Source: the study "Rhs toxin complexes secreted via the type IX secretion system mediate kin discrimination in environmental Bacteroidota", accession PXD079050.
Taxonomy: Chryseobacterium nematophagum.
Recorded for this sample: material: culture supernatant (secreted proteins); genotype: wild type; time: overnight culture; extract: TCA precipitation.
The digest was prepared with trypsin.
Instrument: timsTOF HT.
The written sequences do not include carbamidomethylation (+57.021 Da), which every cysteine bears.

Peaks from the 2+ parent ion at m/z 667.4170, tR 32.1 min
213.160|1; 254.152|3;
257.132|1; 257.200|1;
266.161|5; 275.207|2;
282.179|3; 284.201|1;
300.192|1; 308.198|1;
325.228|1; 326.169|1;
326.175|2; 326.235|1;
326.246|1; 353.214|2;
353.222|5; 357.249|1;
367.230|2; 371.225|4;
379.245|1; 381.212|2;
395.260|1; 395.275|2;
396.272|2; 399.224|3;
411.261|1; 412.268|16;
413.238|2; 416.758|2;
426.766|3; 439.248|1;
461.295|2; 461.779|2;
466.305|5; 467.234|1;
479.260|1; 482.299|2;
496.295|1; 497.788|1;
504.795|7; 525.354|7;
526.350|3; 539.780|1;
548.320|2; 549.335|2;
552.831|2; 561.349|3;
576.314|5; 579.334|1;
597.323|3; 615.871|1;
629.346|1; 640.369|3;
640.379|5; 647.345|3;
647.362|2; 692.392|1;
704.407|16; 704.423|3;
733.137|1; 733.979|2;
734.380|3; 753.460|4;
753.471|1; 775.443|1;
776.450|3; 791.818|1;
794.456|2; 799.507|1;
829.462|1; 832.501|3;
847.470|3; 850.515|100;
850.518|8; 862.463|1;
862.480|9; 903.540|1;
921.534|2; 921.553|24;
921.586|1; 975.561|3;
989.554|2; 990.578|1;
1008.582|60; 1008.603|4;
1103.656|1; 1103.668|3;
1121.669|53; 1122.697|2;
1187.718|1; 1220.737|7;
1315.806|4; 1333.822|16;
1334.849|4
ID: LVLSAPLN[Deamidated]IHKK 99%
Modifications: deamidation on N8
Molecular formula: C62H108N16O16
Share of listed intensity explained: 70%
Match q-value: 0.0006
Protein's organism: Chryseobacterium nematophagum
Residues the ladder does not order: none
Marked peaks: 275.21 y2 | 412.27 y3 | 525.35 y4 | 640.38 y5 | 753.46 y6 | 850.52 y7 | 921.55 y8 | 1008.58 y9 | 504.80 y9 2+ | 1121.67 y10 | 1220.74 y11 | 213.16 b2 | 326.25 b3 | 1187.72 b11 | 257.20 y2-H2O | 990.58 y9-H2O | 1103.66 y10-H2O | 552.83 y10-NH3 2+ | 395.26 b4-H2O | 466.31 b5-H2O | 1333.82 prec | 266.16 internal HK | 300.19 internal VLS | 326.17 internal PLN[Deamidated] | 379.25 internal IHK | 479.26 internal LN[Deamidated]IH | 576.31 internal PLN[Deamidated]IH | 704.41 internal PLN[Deamidated]IHK